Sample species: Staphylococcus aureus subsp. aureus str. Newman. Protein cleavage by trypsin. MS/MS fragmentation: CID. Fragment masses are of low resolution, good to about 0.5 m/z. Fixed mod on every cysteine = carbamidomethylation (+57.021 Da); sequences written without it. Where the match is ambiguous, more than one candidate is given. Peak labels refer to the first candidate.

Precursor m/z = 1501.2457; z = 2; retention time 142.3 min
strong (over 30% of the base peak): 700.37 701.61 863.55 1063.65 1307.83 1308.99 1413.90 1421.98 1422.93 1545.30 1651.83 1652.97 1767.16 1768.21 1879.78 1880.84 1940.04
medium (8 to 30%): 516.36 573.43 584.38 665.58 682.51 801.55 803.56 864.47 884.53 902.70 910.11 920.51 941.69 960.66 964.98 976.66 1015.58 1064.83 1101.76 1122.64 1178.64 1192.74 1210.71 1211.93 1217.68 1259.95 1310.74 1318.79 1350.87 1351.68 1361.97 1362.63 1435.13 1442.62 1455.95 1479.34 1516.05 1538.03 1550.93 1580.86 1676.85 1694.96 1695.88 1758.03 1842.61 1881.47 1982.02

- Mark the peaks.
  700.37 -> y6, 863.55 -> y7 +Y, 976.66 -> y8 +L, 1063.65 -> y9 +S, 1210.71 -> y10 +F, 1307.83 -> y11 +P, 1421.98 -> y12 +N, 1550.93 -> y13 +E, 1651.83 -> y14 +T, 1767.16 -> y15 +D, 1879.78 -> y16 +L, 803.56 -> b8, 902.70 -> b9 +V, 1122.64 -> b11 +GY, 1350.87 -> b13 +LD, 1580.86 -> b15 +TE, 1694.96 -> b16 +N, 682.51 -> y6-H2O, 1192.74 -> y10-H2O, 884.53 -> b9-H2O, 941.69 -> b10-H2O, 1217.68 -> b12-H2O, 1676.85 -> b16-H2O, 864.47 -> y7 13C, 1064.83 -> y9 13C, 1308.99 -> y11 13C, 1652.97 -> y14 13C, 1695.88 -> b16 13C, 1768.21 -> y15 13C, 1880.84 -> y16 13C

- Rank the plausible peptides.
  {"ASPFTGEIVGYLDTENPFSLYPQTINK": "99%"}